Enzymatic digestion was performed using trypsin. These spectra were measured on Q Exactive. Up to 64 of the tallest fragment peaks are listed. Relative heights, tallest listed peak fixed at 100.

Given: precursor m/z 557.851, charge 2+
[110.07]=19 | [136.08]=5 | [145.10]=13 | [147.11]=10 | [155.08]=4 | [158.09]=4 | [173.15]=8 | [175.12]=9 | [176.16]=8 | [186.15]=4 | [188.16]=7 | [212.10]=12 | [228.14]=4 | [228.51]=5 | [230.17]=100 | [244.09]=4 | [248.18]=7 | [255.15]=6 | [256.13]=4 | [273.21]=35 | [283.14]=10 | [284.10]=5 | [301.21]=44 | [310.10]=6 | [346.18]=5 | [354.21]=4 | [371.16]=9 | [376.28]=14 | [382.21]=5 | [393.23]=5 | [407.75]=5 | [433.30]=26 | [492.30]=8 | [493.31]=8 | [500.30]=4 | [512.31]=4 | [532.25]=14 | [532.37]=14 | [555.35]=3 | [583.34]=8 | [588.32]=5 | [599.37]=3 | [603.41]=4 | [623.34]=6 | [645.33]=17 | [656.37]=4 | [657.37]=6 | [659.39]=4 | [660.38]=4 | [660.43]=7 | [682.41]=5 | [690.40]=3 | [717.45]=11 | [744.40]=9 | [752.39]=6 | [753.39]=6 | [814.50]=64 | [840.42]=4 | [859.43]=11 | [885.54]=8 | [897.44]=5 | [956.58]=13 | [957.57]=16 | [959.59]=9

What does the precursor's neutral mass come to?
Applying (m/z − 1.00728) × 2 yields 1113.687 Da.

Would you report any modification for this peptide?
Yes: a TMT 6/10/11-plex tag on the N-terminus and a TMT 6/10/11-plex tag on K8.

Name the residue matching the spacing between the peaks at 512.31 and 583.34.
Gap of 71.03 observed, consistent with residue mass 71.04 for alanine (A).

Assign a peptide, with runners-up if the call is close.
{"(+229.16)-APGGAVGK(+229.16)": "99%"}

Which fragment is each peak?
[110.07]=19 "?" | [136.08]=5 "?" | [145.10]=13 "?" | [147.11]=10 "?" | [155.08]=4 "?" | [158.09]=4 "?" | [173.15]=8 "?" | [175.12]=9 "?" | [176.16]=8 "?" | [186.15]=4 "?" | [188.16]=7 "?" | [212.10]=12 "internal PGG" | [228.14]=4 "internal GAV" | [228.51]=5 "?" | [230.17]=100 "cleaved tag" | [244.09]=4 "?" | [248.18]=7 "?" | [255.15]=6 "?" | [256.13]=4 "?" | [273.21]=35 "a1" | [283.14]=10 "internal PGGA" | [284.10]=5 "?" | [301.21]=44 "b1" | [310.10]=6 "?" | [346.18]=5 "?" | [354.21]=4 "?" | [371.16]=9 "?" | [376.28]=14 "y1" | [382.21]=5 "internal PGGAV" | [393.23]=5 "?" | [407.75]=5 "y7(2+)" | [433.30]=26 "y2" | [492.30]=8 "?" | [493.31]=8 "?" | [500.30]=4 "?" | [512.31]=4 "b4" | [532.25]=14 "?" | [532.37]=14 "y3" | [555.35]=3 "a5" | [583.34]=8 "b5" | [588.32]=5 "?" | [599.37]=3 "?" | [603.41]=4 "y4" | [623.34]=6 "?" | [645.33]=17 "?" | [656.37]=4 "?" | [657.37]=6 "?" | [659.39]=4 "?" | [660.38]=4 "?" | [660.43]=7 "y5" | [682.41]=5 "b6" | [690.40]=3 "?" | [717.45]=11 "y6" | [744.40]=9 "?" | [752.39]=6 "?" | [753.39]=6 "?" | [814.50]=64 "y7" | [840.42]=4 "?" | [859.43]=11 "?" | [885.54]=8 "?" | [897.44]=5 "?" | [956.58]=13 "?" | [957.57]=16 "?" | [959.59]=9 "?"

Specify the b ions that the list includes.
b1, b4, b5 and b6.

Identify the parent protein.
Dihydroxy-acid dehydratase, mitochondrial (ILV3, P39522), residues 413 to 420.